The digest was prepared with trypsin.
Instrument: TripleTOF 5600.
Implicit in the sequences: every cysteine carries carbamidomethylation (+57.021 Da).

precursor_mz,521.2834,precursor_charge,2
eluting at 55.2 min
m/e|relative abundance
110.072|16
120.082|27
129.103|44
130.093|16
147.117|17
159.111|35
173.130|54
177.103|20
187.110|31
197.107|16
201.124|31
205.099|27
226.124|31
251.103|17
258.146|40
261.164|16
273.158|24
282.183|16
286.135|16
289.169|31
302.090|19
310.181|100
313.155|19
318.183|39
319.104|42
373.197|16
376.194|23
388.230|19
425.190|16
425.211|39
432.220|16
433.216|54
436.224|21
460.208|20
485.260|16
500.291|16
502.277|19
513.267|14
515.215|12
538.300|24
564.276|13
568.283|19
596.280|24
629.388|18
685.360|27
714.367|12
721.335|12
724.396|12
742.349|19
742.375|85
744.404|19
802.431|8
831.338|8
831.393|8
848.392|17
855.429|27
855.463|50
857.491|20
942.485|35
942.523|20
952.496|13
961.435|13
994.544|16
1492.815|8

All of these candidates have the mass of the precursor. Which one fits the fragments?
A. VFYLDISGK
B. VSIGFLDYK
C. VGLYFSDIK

The answer is B. Matched b and y fragment ions: 1 for A, 7 for B and 1 for C.

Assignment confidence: 99%
Marked peaks: 120.082 = imm. F; 129.103 = y1-18; 159.111 = a2; 187.110 = b2; 258.146 = int. SIG; 282.183 = b3-18; 310.181 = y2; 318.183 = int. IGF; 425.211 = y3; 538.300 = y4; 685.360 = y5; 742.375 = y6; 855.463 = y7; 942.485 = y8